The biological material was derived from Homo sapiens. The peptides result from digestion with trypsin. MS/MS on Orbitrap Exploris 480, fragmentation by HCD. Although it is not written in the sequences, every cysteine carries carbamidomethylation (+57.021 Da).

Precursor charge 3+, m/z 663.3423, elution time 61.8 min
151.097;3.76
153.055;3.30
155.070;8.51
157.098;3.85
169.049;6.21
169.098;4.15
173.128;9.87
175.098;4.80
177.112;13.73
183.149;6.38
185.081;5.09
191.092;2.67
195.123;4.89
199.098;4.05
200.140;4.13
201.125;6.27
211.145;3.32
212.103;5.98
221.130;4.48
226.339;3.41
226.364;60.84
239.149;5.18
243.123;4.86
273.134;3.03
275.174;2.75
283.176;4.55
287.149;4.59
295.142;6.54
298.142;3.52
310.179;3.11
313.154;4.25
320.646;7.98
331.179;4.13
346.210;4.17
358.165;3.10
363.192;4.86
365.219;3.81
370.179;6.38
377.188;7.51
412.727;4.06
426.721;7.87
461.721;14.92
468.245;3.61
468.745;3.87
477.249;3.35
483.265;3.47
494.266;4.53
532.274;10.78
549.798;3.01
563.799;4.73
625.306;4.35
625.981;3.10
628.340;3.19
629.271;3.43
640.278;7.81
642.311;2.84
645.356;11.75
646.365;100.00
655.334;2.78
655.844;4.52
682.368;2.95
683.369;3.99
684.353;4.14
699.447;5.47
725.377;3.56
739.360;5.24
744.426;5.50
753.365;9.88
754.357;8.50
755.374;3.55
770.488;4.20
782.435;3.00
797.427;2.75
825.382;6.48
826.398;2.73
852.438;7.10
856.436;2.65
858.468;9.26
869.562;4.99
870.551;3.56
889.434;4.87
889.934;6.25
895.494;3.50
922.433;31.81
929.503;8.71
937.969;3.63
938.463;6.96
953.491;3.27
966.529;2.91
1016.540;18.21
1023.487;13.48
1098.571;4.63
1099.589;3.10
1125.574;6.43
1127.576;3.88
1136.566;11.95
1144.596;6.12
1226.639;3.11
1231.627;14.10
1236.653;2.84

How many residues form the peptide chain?
It has 18 residues.

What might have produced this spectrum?
LPNFGSHVLTPAEMEAFK
Estimated confidence: 90%
Runners-up: none in contention

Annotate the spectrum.
mz,ion
183.149,a(2)
211.145,b(2)
298.142,int. PAE
313.154,y(5)++
365.219,y(3)
377.188,b(7)++
426.721,b(8)++
461.721,y(8)++
483.265,b(9)++
494.266,y(4)
625.306,y(5)
725.377,a(7)
739.360,b(14)-NH3++
753.365,b(7)
754.357,y(6)
825.382,y(7)
852.438,b(8)
889.434,y(16)++
889.934,y(16)++ M+1
922.433,y(8)
937.969,y(17)++
938.463,y(17)++ M+1
1023.487,y(9)
1136.566,y(10)

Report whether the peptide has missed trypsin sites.
No missed sites.

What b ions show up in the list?
b2, b7, b8 and b9.

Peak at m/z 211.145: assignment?
The signal at m/z 211.145 corresponds to b(2), namely the first 2 residues (LP), charge 1+.

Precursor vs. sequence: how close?
The m/z calculates to 663.3364, so the error is +8.9 ppm.